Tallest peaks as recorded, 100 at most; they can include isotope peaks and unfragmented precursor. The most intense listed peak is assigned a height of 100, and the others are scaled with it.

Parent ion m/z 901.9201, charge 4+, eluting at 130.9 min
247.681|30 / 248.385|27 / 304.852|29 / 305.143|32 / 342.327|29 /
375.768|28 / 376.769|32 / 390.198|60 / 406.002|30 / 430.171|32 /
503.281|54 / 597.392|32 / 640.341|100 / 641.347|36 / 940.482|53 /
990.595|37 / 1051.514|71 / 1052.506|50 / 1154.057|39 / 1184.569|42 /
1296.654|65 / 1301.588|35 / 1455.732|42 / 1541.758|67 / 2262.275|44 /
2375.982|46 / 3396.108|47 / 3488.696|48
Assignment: TVSSGFGGGSGFGGGSGFGGGFELSSALDQSNVHLNEK (about even, 60%)
Precursor neutral mass: 3603.651 Da
Ions assigned:
390.198,y(3)
503.281,y(4)
640.341,y(5)
641.347,y(5) M+1
940.482,y(8)
1051.514,y(20)^2
1296.654,y(11)
1541.758,y(14)

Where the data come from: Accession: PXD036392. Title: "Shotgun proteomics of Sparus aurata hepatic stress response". Taxon: Sparus aurata. Sample conditions: material: liver; trial: overcrowding; time: 54 days. The protein sample was treated with trypsin for digestion. Note that the instrument was Q Exactive.